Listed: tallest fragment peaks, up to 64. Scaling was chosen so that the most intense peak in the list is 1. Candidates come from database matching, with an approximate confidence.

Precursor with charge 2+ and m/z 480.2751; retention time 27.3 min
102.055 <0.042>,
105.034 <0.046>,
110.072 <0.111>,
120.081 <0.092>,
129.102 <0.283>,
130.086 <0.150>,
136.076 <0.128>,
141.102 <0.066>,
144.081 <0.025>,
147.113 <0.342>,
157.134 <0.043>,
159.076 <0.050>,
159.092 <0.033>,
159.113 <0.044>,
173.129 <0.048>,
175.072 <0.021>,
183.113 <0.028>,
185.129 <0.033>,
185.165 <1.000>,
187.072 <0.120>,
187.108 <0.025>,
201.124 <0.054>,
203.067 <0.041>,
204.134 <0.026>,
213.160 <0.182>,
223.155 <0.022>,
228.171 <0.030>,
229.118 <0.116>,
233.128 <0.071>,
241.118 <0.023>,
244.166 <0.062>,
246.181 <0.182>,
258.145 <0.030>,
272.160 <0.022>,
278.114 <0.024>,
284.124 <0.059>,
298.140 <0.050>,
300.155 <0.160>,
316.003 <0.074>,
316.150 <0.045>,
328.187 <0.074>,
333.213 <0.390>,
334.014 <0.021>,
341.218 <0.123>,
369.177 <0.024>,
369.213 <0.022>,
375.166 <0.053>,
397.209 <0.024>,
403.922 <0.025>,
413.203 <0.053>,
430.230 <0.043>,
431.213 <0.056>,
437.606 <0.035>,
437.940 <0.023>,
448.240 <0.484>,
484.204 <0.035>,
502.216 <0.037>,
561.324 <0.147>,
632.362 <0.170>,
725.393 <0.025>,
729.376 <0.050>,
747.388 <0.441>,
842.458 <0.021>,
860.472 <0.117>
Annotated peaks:
m/z 147.113: y1 +K
m/z 246.181: y2 +V
m/z 333.213: y3 +S
m/z 448.240: y4 +N(+0.98)
m/z 561.324: y5 +L
m/z 632.362: y6 +A
m/z 747.388: y7 +D
m/z 860.472: y8 +L
m/z 213.160: b2 +VL
m/z 328.187: b3 +D
m/z 129.102: y1-18
m/z 130.086: y1-17
m/z 228.171: y2-18
m/z 430.230: y4-18
m/z 431.213: y4-17
m/z 272.160: y5-18^2+
m/z 729.376: y7-18
m/z 842.458: y8-18
m/z 185.165: a2
m/z 157.134: internal-AL-28
m/z 159.076: internal-DA-28
m/z 159.113: internal-SV-28
m/z 175.072: internal-N(+0.98)S-28
m/z 185.129: internal-AL
m/z 187.072: internal-DA
m/z 187.108: internal-SV
m/z 201.124: internal-LD-28
m/z 203.067: internal-N(+0.98)S
m/z 229.118: internal-LD
m/z 298.140: internal-LN(+0.98)S-18
m/z 300.155: internal-LDA
m/z 316.150: internal-LN(+0.98)S
Likeliest peptide: VLDALN(+0.98)SVK
Chance of being right: 99%
Could also be: none found
PTMs: deamidation on N6; Molecular formula: C42H74N10O15; Theoretical neutral mass: 958.5335 Da; Error: +2.2 ppm; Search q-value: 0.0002; Species: Mus musculus; Stretches of unproven order: none

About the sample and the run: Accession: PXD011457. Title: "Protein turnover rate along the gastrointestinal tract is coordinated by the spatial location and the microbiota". Sample origin: Mus musculus. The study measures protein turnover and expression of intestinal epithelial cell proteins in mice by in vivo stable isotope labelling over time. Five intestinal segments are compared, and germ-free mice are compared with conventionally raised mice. The sample: fraction: SAX fraction pH 3. Enzymatic digestion was performed using trypsin. The spectra were recorded with HCD fragmentation.